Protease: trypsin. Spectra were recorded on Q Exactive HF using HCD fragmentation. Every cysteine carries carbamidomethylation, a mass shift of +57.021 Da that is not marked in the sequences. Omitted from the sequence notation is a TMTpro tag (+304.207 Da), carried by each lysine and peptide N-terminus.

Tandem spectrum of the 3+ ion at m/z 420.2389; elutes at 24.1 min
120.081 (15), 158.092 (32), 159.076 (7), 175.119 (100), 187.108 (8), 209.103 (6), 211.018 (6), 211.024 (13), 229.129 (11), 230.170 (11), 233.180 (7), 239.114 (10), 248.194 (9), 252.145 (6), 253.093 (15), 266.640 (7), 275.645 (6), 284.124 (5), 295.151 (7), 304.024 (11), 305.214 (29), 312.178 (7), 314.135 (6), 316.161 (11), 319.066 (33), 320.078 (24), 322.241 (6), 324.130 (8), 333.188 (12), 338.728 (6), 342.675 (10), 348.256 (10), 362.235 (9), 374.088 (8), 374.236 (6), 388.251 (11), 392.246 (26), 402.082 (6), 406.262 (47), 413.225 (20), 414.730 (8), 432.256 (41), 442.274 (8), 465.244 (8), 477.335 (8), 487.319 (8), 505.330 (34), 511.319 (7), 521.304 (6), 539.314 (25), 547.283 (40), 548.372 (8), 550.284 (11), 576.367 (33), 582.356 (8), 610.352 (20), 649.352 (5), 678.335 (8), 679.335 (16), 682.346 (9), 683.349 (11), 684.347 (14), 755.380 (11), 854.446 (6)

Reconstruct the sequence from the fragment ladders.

Charge 3+ and m/z 420.2389 put the neutral mass of the precursor at 1257.695 Da.

y ladder (C-terminus first), start = water + proton (19.018):
y1 175.119: +156.101 = R
y2 312.178: +137.059 = H
y3 413.225: +101.047 = T
y4 550.284: +137.059 = H
y5 649.352: +99.068 = V
MH+ exceeds the last y ion by 609.35, corresponding to an unassigned stretch

From a start of one proton (1.007), the b ions read from the N-terminal end:
b1 392.246: +391.239 = S with the terminal +304.21
b2 539.314: +147.068 = F
b3 610.352: +71.038 = A

Answer: the peptide is SFAVHTHR, with calculated mass 1257.690 Da.

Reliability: confident, 99%
Peak annotations: 120.08 immonium F, 158.09 y1-NH3, 175.12 y1, 266.64 y4-H2O++, 275.65 y4++, 295.15 y2-NH3, 305.21 whole tag, 312.18 y2, 392.25 b1, 413.23 y3, 511.32 a2, 521.30 b2-H2O, 539.31 b2, 550.28 y4, 582.36 a3, 610.35 b3, 649.35 y5